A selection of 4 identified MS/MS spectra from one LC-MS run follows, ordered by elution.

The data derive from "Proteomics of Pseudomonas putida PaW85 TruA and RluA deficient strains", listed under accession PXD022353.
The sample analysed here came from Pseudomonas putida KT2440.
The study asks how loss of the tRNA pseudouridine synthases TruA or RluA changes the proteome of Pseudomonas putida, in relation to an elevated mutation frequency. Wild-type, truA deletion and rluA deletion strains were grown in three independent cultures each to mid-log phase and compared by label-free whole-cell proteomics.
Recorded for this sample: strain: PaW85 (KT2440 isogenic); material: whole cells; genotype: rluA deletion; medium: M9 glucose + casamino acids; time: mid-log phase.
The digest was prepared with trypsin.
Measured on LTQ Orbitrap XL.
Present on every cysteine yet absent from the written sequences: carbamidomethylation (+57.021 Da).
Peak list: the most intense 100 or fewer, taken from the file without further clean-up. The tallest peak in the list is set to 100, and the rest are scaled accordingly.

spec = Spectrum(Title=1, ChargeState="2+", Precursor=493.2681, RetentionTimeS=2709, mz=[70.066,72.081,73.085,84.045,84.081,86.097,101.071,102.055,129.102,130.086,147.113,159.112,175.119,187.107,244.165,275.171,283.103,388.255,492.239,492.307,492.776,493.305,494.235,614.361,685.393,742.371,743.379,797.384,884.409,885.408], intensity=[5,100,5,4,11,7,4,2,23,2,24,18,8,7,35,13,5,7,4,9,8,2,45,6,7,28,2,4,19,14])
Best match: VSGAGEAAVPK (prob. 90%)
Mods: none
Backbone bonds with an ion: 3 of 10
Peak labels: P immonium (70.066) | V immonium (72.081) | V immonium 13C (73.085) | E-H2O immonium (84.045) | K-NH3 immonium (84.081) | E immonium (102.055) | y1-H2O (129.102) | y1-NH3 (130.086) | y1 (147.113) | a2 (159.112) | b2 (187.107) | y2 (244.165) | b9 (742.371) | b9 13C (743.379)

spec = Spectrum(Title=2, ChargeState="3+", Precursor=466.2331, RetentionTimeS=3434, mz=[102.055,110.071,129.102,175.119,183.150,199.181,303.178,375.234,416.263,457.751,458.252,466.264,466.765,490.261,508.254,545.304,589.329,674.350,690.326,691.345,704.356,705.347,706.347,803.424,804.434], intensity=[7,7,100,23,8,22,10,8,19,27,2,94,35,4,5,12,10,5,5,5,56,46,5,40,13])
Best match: EHAGLTNEELQR (prob. 99%)
Mods: none
Backbone bonds with an ion: 6 of 11
Peak labels: a1 (102.055) | H immonium (110.071) | y1 (175.119) | y2 (303.178) | y3 (416.263) | b5 (508.254) | y4 (545.304) | y5 (674.350)
Likely also present: KVDVDSLR [z=2] - y3 (375.234) | y4 (490.261) | y5 (589.329) | y6 (704.356) | y7 (803.424)

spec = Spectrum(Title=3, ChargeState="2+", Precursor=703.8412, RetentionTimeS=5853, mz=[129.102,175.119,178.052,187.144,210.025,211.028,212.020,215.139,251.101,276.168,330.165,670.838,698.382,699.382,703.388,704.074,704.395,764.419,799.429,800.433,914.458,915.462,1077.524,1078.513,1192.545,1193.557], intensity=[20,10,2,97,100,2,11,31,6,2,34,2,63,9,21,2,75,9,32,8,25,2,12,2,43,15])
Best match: TLDYDTPPVTER (prob. 99%)
Mods: none
Backbone bonds with an ion: 6 of 11
Peak labels: y1 (175.119) | a2 (187.144) | b2 (215.139) | b3 (330.165) | y6 (698.382) | y6 13C (699.382) | y7 (799.429) | y7 13C (800.433) | y8 (914.458) | y8 13C (915.462) | y9 (1077.524) | y10 (1192.545) | y10 13C (1193.557)

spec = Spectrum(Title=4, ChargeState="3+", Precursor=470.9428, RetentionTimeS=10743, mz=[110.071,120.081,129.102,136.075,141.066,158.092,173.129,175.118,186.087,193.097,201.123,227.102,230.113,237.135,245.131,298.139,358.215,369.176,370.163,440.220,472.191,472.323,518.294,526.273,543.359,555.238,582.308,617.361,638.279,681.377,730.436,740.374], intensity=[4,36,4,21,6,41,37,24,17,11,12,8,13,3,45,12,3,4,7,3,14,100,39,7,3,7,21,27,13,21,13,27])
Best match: HVTMLVLVTLER (prob. 99%)
Mods: none
Backbone bonds with an ion: 6 of 11
Peak labels: H immonium (110.071) | y1-NH3 (158.092) | y1 (175.118) | b2 (237.135) | y4 (518.294) | b5 (582.308) | y5 (617.361) | b6 (681.377)